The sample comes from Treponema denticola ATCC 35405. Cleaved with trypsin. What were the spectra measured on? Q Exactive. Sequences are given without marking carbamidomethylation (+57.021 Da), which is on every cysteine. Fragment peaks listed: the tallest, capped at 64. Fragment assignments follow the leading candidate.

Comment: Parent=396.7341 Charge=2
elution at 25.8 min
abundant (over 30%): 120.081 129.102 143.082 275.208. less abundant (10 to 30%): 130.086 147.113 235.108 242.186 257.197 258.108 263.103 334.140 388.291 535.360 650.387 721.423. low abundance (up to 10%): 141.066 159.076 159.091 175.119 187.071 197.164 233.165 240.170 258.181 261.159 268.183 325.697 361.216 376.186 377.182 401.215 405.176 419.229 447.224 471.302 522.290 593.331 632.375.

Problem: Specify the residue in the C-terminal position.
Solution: Lysine, K.

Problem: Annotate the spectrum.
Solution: 120.081 imm(F); 129.102 y1-H2O; 130.086 y1-NH3; 143.082 b2; 147.113 y1; 159.076 int AD-CO; 187.071 int AD; 233.165 int FI-CO; 235.108 int DF-CO; 242.186 int IK; 257.197 y2-H2O; 258.108 b3; 258.181 y2-NH3; 261.159 int FI; 263.103 int DF; 268.183 y4^2; 275.208 y2; 325.697 y5^2; 334.140 int ADF; 361.216 y6^2; 376.186 int DFI; 377.182 a4; 388.291 y3; 405.176 b4; 447.224 int ADFI; 535.360 y4; 632.375 y5-H2O; 650.387 y5; 721.423 y6

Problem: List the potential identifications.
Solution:
1. AADFIKK (99%)

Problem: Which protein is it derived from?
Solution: Membrane protein, putative (TDE_0177, Q73RB4), residues 80 to 86.

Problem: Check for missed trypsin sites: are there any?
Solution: Total missed: 1 (after K6).

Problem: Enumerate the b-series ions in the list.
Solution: b2, b3 and b4.